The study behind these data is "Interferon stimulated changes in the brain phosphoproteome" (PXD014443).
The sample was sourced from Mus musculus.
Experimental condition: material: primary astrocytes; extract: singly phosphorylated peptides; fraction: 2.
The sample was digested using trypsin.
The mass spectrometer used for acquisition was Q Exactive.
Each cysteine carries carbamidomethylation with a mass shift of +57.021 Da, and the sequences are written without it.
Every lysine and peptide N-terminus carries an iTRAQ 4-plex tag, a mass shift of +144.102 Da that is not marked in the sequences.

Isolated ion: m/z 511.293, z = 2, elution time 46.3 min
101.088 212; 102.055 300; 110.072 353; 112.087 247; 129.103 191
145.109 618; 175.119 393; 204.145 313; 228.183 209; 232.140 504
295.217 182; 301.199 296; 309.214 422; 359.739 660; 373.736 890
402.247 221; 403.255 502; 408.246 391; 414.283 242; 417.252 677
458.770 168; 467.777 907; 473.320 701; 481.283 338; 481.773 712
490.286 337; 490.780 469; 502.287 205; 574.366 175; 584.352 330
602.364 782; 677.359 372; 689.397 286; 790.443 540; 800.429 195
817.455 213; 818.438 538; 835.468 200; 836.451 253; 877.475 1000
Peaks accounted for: y1 (175.119), b1 (232.140), b3 (402.247), b5 (602.364), b7 (790.443), b5-H2O (584.352), a1 (204.145), a5 (574.366), parent-H2O^2 (502.287), imm. R-NH3 (112.087), cleaved tag (145.109)
Interpretation: SGLISTSGR
Reliability: 85%
Runners-up: SISSTVQR - 5%
Modified residues: only the fixed ones
Elemental formula: C39[13C]3H76N13[15N]O15
Calculated monoisotopic mass: 1020.5686 Da
Share of listed intensity explained: 26%
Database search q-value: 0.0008
Protein's organism: Mus musculus
Neutral mass: 1020.571 Da
Residues whose order the peaks leave open: G2-L3, I4-S5, T6-S7